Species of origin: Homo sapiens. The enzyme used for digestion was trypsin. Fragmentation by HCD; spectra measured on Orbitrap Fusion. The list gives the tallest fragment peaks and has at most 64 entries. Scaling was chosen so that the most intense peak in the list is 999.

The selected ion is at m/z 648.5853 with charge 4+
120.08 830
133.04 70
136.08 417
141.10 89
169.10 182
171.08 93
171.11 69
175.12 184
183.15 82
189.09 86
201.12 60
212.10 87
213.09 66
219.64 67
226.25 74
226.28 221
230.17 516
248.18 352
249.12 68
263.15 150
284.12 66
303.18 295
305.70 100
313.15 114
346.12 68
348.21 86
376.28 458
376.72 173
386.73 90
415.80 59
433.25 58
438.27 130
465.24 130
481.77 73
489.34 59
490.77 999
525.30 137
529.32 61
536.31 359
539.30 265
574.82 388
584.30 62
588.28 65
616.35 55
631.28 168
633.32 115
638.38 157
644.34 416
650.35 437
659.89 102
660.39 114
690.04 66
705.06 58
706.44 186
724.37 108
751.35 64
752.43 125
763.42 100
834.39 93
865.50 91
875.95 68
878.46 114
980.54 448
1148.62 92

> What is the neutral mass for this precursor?
It comes to 2590.312 Da, via (m/z − 1.00728) × 4.

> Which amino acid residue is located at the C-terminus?
Lysine [K].

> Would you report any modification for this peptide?
Yes; a TMT 6/10/11-plex tag on the N-terminus, carbamidomethylation on C19 and a TMT 6/10/11-plex tag on K20.

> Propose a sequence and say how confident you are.
[+229.1629]-AHSLGGLDPAFTSTEDLNC[+57.0215]K[+229.1629]
Confidence: confident

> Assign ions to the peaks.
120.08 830 imm. F
133.04 70 imm. C(cam)
136.08 417 unknown
141.10 89 int. PA-28
169.10 182 int. PA
171.08 93 int. TS-18
171.11 69 int. LG
175.12 184 unknown
183.15 82 unknown
189.09 86 int. TS
201.12 60 int. SL
212.10 87 unknown
213.09 66 int. DP
219.64 67 b2(2+)
226.25 74 unknown
226.28 221 unknown
230.17 516 cleaved tag
248.18 352 unknown
249.12 68 int. FT
263.15 150 b3(2+)
284.12 66 int. DPA
303.18 295 unknown
305.70 100 unknown
313.15 114 unknown
346.12 68 int. TED
348.21 86 b5(2+)
376.28 458 y1
376.72 173 b6(2+)
386.73 90 unknown
415.80 59 unknown
433.25 58 b7(2+)
438.27 130 b2
465.24 130 unknown
481.77 73 b8-18(2+)
489.34 59 unknown
490.77 999 b8(2+)
525.30 137 b3
529.32 61 unknown
536.31 359 y2
539.30 265 b9(2+)
574.82 388 b10(2+)
584.30 62 unknown
588.28 65 unknown
616.35 55 unknown
631.28 168 unknown
633.32 115 y3-17
638.38 157 b4
644.34 416 unknown
650.35 437 y3
659.89 102 unknown
660.39 114 unknown
690.04 66 unknown
705.06 58 unknown
706.44 186 unknown
724.37 108 unknown
751.35 64 unknown
752.43 125 b6
763.42 100 y4
834.39 93 unknown
865.50 91 b7
875.95 68 unknown
878.46 114 y5
980.54 448 b8
1148.62 92 b10

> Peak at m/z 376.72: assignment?
The signal at m/z 376.72 corresponds to b6(2+), namely the first 6 residues (AHSLGG), charge 2+.